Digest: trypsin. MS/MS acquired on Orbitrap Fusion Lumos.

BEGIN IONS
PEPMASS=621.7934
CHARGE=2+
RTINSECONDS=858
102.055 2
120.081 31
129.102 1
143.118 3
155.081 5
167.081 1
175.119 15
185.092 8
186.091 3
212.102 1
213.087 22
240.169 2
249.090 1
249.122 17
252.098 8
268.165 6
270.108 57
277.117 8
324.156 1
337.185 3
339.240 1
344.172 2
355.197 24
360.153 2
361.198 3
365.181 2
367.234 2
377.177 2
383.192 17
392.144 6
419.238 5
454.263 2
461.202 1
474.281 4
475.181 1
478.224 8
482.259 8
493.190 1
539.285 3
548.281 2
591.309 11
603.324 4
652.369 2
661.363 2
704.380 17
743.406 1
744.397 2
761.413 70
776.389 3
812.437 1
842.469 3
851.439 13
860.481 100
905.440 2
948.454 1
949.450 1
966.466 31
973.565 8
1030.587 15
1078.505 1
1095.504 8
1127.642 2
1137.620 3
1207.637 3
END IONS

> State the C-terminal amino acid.
Arginine, symbol R.

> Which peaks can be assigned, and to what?
- 175.119: y1
- 361.198: y2
- 474.281: y3
- 603.324: y4
- 851.439: y6
- 966.466: y7
- 1095.504: y8
- 277.117: b2
- 392.144: b3
- 344.172: y2-NH3
- 948.454: y7-H2O
- 249.122: a2
- 493.190: internal EDFT
- 102.055: imm E
- 120.081: imm F
- 949.450: y7-H2O 13C

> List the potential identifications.
FEDFTELWR (confident, 99%)
Likely interfering peptide: DPGIVGLLTSDR (2+, m/z 621.84): b2 213.087, b3 270.108, y3 377.177, b4 383.192, y4 478.224, b5 482.259, b6 539.285, y5 591.309, b7 652.369, y7 761.413, y8 860.481, y9 973.565, y10 1030.587, y11 1127.642